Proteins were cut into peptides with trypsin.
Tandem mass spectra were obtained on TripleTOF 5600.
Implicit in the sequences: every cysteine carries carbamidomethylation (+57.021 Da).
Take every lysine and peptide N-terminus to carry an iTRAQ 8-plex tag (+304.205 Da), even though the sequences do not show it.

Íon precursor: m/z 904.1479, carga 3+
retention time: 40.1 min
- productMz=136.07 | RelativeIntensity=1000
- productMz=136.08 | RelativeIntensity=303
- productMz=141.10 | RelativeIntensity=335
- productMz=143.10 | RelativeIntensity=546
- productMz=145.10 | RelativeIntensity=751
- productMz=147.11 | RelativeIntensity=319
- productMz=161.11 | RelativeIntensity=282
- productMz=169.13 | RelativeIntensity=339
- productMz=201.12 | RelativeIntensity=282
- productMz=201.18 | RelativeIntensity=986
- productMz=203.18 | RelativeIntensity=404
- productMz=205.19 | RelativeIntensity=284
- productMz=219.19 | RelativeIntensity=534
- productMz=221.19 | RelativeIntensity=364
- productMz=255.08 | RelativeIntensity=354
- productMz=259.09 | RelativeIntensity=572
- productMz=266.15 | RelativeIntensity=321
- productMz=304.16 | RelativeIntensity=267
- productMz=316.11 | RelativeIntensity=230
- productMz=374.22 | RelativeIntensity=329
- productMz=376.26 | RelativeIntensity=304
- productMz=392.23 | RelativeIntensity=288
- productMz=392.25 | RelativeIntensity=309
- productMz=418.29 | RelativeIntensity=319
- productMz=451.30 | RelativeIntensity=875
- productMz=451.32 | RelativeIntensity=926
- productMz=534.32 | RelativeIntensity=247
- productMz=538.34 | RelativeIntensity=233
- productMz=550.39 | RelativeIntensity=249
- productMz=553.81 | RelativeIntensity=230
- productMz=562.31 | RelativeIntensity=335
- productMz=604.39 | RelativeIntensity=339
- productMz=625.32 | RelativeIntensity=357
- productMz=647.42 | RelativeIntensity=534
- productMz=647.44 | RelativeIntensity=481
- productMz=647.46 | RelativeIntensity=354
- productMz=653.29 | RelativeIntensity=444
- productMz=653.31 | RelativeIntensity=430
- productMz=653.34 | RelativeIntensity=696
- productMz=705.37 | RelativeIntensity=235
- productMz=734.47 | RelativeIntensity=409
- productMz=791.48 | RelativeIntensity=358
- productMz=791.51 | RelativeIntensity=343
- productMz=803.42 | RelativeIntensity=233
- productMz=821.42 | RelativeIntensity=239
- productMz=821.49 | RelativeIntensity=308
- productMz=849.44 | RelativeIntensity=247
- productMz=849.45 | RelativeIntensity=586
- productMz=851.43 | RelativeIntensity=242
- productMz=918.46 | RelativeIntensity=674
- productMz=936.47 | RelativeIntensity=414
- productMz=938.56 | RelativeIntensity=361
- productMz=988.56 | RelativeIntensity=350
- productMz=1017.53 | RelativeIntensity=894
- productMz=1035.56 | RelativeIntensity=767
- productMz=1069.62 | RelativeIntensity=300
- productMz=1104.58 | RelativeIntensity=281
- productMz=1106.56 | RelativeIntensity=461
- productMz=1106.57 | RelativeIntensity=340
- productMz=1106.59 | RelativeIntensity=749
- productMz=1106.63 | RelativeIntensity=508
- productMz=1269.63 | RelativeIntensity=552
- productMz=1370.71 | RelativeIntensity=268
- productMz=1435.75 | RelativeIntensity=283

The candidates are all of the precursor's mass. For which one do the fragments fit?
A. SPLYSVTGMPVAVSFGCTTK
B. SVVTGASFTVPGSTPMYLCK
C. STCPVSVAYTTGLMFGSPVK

C, STCPVSVAYTTGLMFGSPVK. Matches among the b and y ions: 4 for A, 2 for B and 14 for C.

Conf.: confident
Fragment annotation:
* 136.07 = imm Y
* 392.25 = b1
* 451.32 = y1
* 550.39 = y2
* 625.32 = a3
* 647.44 = y3
* 653.31 = b3
* 734.47 = y4
* 849.45 = b5
* 918.46 = b6-H2O
* 936.47 = b6
* 938.56 = y6
* 1017.53 = b7-H2O
* 1035.56 = b7
* 1069.62 = y7
* 1106.57 = b8
* 1269.63 = b9
* 1370.71 = b10